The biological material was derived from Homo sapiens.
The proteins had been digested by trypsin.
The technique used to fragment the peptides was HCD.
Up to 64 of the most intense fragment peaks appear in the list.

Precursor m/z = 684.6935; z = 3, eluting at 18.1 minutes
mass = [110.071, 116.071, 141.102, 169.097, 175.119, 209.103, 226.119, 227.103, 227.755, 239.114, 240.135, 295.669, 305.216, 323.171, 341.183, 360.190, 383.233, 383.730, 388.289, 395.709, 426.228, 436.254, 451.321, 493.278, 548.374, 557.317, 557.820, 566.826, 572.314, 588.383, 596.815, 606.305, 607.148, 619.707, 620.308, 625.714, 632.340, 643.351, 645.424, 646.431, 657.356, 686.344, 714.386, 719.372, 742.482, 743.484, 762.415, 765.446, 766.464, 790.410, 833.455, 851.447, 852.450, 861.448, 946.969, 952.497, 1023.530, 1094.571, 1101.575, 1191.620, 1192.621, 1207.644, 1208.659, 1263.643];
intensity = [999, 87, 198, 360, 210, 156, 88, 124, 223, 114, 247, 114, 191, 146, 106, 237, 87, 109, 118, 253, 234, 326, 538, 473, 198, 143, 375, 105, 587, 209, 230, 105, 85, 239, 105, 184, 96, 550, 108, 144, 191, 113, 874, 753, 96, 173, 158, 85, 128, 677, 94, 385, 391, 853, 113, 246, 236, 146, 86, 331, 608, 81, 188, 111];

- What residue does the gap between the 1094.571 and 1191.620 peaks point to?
  The residue matching the gap of 97.049 is proline (P), residue mass 97.053.

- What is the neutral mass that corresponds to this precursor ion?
  A neutral mass of 2051.059 Da follows from (m/z − 1.00728) × 3.

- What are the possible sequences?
    (tmtpro)-MGPEAAPAATHAAPQATR 99%

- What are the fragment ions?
  110.07 -> H immonium, 141.10 -> internal-AP-28, 169.10 -> internal-AP, 175.12 -> y1, 209.10 -> internal-HA, 226.12 -> internal-PQ, 227.10 -> internal-PE, 239.11 -> internal-TH, 240.14 -> internal-AAP, 305.22 -> intact tag, 341.18 -> internal-PAAT, 426.23 -> y8^2, 436.25 -> b1, 493.28 -> b2, 572.31 -> y5, 643.35 -> y6, 714.39 -> y7, 719.37 -> b4, 762.42 -> a5, 790.41 -> b5, 833.46 -> a6, 851.45 -> y8, 852.45 -> y8 13C, 861.45 -> b6, 952.50 -> y9, 1023.53 -> y10, 1094.57 -> y11, 1191.62 -> y12

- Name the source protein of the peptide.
  Lateral signaling target protein 2 homolog (ZFYVE28, Q9HCC9), residues 696 to 713.

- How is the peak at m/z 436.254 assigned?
  The identity of the m/z 436.254 peak is b1: the first residue (M), charge 1+.